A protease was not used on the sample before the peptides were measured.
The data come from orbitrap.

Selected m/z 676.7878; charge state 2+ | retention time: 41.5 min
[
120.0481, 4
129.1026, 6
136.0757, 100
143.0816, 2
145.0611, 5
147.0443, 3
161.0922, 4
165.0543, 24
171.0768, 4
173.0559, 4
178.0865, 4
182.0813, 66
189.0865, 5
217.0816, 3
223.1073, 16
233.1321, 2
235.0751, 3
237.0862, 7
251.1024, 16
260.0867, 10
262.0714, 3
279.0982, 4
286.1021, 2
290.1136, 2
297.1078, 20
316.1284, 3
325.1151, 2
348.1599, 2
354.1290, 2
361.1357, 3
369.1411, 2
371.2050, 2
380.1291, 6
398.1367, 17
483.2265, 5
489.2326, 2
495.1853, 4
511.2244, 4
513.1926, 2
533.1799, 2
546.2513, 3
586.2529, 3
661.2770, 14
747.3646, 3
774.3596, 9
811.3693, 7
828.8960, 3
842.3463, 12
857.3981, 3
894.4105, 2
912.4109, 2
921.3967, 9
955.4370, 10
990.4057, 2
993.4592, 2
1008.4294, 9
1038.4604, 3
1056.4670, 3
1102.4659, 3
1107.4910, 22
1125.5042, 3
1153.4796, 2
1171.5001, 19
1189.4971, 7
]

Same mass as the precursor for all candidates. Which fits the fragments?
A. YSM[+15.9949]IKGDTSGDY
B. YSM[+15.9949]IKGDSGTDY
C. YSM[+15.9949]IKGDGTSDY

A

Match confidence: confident, 99%
Explained peaks: 136.0757 Imm-Y, 182.0813 y1, 1107.4910 b11-CH4SO, 297.1078 y2, 1171.5001 b11, 398.1367 b3, 251.1024 b2, 223.1073 a2, 842.3463 y8, 955.4370 y9, 260.0867 int SGD, 1189.4971 y11, 811.3693 b7, 380.1291 b3-H2O, 189.0865 int TS, 483.2265 a4, 145.0611 int SG, 511.2244 b4, 173.0559 int GD, 279.0982 y2-H2O, 161.0922 int TS-CO, 171.0768 int TS-H2O, 361.1357 int GDTS, 1038.4604 b10-H2O, 1102.4659 y10, 1056.4670 b10, 217.0816 int DT, 1125.5042 y11-CH4SO, 235.0751 int SM[+15.9949], 747.3646 b7-CH4SO, 586.2529 b11(2+), 1153.4796 b11-H2O, 348.1599 int SM[+15.9949]I, 912.4109 b8, 894.4105 b8-H2O, 354.1290 y3